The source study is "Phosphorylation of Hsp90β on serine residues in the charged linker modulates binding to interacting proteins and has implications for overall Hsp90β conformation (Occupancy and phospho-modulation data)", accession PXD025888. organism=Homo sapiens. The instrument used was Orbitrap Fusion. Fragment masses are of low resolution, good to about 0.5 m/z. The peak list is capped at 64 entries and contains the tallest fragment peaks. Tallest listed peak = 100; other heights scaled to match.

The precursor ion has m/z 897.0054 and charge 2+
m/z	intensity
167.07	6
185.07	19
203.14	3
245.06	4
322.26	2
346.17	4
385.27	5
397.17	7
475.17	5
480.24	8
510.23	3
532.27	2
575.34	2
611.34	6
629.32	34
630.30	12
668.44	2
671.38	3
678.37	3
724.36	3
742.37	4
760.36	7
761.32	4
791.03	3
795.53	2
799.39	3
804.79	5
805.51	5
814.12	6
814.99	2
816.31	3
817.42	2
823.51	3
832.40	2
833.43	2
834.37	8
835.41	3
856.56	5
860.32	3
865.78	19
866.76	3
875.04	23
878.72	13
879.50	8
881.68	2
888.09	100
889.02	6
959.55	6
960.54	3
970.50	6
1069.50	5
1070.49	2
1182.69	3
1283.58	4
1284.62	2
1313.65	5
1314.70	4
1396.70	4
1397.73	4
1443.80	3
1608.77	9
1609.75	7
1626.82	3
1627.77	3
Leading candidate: R[+10.0083]TEITIVK[+8.0142]PQESAHR[+10.0083]
Est. probability: 99%
Modified residues: a heavy SILAC label on R1, a heavy SILAC label on K8 and a heavy SILAC label on R15
Formula: C57[13C]18H129N15[15N]10O24
Error: +0.7 ppm
Intensity explained: 51%
Backbone bonds with an ion: 10 of 14
Protein's organism: Homo sapiens
Measured neutral mass: 1791.996 Da
Fragment ions: 167.07: y1-18 | 185.07: y1 | 322.26: y2 | 397.17: b3 | 480.24: y4 | 510.23: b4 | 611.34: b5 | 724.36: b6 | 795.53: a7 | 816.31: y7-18 | 823.51: b7 | 834.37: y7 | 835.41: y7 13C | 888.09: p-18^2 | 959.55: b8 | 960.54: b8 13C | 970.50: y8 | 1069.50: y9 | 1070.49: y9 13C | 1182.69: y10 | 1313.65: b11 | 1314.70: b11 13C | 1396.70: y12 | 1397.73: y12 13C | 1443.80: a13 | 1608.77: b14 | 1626.82: y14 | 1627.77: y14 13C